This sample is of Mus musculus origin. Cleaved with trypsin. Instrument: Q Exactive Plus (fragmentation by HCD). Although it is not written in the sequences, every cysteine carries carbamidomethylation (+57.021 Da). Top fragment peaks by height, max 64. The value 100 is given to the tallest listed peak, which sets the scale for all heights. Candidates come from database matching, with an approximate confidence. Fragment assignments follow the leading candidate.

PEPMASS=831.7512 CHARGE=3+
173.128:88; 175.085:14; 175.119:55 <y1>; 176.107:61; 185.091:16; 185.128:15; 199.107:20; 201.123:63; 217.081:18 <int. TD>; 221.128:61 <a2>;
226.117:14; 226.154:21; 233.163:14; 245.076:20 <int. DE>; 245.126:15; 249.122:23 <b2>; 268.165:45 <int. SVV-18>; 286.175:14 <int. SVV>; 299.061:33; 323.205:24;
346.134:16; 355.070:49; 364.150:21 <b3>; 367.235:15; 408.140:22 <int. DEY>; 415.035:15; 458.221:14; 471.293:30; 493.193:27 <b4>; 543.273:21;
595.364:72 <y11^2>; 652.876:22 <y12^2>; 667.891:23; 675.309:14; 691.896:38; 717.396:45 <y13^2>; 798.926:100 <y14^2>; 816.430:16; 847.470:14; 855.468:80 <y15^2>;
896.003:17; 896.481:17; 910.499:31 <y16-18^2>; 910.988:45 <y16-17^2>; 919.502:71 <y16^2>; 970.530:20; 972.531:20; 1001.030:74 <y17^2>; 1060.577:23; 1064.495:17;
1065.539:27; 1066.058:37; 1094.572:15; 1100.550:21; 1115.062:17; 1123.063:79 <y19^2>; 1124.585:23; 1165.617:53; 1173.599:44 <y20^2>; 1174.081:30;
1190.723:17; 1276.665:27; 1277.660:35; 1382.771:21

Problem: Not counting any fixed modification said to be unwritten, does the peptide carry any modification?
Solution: No, nothing to report.

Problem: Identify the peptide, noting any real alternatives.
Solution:
1. FTDEYQLYEDIGKGAFSVVRR: 99%

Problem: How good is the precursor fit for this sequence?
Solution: Calculated m/z: 831.7518; error: -0.7 ppm.